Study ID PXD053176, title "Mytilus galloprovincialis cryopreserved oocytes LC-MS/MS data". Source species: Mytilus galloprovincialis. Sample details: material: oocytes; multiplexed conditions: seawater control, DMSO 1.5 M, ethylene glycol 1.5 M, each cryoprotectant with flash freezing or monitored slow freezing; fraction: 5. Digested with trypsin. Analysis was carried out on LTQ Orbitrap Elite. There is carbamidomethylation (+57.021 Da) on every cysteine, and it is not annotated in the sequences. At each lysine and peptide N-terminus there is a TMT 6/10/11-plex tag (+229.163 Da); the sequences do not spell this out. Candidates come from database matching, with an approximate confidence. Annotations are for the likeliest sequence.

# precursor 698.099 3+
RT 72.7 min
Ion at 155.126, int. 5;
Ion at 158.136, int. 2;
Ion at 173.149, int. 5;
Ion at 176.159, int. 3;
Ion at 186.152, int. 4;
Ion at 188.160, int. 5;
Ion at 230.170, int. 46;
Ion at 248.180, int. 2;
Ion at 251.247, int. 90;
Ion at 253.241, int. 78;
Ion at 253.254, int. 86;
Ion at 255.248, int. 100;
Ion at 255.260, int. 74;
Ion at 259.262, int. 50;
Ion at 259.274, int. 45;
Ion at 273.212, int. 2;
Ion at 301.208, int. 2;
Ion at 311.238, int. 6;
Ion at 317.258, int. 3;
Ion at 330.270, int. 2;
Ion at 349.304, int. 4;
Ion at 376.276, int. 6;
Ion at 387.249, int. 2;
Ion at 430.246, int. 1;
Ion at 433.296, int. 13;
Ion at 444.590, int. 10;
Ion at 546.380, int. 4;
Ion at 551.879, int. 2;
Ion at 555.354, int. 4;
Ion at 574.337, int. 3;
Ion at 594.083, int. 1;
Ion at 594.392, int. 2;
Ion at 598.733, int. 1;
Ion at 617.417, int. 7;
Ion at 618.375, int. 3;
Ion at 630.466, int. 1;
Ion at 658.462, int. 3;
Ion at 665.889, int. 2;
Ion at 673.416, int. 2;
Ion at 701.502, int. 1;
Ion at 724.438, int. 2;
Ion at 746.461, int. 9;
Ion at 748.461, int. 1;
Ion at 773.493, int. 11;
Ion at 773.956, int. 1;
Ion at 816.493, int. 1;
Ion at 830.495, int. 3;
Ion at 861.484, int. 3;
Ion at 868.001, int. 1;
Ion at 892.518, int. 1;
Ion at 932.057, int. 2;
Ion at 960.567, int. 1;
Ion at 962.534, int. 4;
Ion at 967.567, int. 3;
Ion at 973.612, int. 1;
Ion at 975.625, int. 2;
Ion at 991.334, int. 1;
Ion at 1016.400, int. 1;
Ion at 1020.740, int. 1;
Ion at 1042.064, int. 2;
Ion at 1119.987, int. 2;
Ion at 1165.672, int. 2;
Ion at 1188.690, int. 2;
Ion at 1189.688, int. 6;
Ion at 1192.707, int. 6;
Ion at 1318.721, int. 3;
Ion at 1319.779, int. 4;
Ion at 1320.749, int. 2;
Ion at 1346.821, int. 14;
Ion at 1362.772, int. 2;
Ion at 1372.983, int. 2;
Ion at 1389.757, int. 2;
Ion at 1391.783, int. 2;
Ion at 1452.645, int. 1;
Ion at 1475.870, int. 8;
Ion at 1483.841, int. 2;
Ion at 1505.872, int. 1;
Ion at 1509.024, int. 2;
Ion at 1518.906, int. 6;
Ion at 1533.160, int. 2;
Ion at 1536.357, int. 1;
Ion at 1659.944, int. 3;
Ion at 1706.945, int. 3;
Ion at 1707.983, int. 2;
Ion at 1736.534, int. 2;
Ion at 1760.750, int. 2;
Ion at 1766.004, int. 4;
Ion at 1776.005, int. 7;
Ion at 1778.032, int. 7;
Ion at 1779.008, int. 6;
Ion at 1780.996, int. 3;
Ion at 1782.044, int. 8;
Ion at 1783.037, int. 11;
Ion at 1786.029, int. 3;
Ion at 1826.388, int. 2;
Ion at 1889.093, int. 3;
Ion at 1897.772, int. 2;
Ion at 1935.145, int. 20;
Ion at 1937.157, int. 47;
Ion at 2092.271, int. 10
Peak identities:
- y1 +K, 376.276
- y2 +G, 433.296
- y3 +I, 546.380
- y4 +A, 617.417
- y5 +E, 746.461
- y6 +D, 861.484
- y7 +T, 962.534
- y8 +K, 1319.779
- b1 +A, 301.208
- b2 +K, 658.462
- b3 +D, 773.493
- b3 2+, 387.249
- b6 +KTD, 1346.821
- b7 +E, 1475.870
- b8 2+ +A, 773.956
- b9 2+ +I, 830.495
- a1, 273.212
- a2, 630.466
- parent, 2092.271
- cleaved tag, 230.170
Plausible peptides:
1. AKDKTDEAIGK (prob. 0.90)
Modifications: only the fixed ones | Theoretical neutral mass: 2091.2711 Da | Backbone bonds with an ion: 10 of 10 | Measured neutral mass: 2091.275 Da